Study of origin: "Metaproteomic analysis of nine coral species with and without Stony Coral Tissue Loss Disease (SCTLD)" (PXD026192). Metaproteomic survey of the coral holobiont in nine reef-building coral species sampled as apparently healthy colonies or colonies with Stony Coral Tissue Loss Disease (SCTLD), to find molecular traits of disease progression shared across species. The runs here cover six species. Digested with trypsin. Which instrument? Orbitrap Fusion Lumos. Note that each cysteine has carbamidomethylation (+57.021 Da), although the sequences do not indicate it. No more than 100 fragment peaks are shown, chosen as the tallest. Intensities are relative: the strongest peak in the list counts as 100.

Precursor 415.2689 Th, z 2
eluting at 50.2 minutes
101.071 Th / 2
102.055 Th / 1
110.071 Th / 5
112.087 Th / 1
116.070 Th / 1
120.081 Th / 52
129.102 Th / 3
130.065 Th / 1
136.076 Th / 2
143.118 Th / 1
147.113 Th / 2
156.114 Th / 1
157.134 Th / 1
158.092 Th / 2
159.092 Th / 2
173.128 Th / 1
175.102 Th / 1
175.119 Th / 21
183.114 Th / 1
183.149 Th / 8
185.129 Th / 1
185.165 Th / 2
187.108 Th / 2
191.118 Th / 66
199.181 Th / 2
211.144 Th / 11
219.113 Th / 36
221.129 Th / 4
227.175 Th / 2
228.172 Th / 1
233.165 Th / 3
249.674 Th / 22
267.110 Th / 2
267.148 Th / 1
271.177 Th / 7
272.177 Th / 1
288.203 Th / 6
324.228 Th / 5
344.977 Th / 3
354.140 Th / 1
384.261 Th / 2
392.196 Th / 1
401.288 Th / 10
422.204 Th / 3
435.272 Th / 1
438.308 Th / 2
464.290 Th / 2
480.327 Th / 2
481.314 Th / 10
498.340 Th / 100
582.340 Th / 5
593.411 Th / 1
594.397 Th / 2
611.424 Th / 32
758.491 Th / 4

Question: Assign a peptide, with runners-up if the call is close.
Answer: AFLPLLR (prob. 99%)

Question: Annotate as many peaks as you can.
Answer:
175.119  y1 +R
288.203  y2 +L
401.288  y3 +L
498.340  y4 +P
249.674  y4^2
611.424  y5 +L
758.491  y6 +F
219.113  b2 +AF
158.092  y1-NH3
271.177  y2-NH3
384.261  y3-NH3
480.327  y4-H2O
481.314  y4-NH3
594.397  y5-NH3
191.118  a2
183.149  internal LP-CO
199.181  internal LL-CO
211.144  internal LP
227.175  internal LL
324.228  internal LPL
112.087  Imm-R-NH3
120.081  Imm-F

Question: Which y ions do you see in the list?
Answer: y1, y2, y3, y4, y5 and y6.

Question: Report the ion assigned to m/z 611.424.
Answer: The peak at m/z 611.424 belongs to y5, i.e. the last 5 residues (LPLLR), charge 1+.

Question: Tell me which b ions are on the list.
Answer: b2.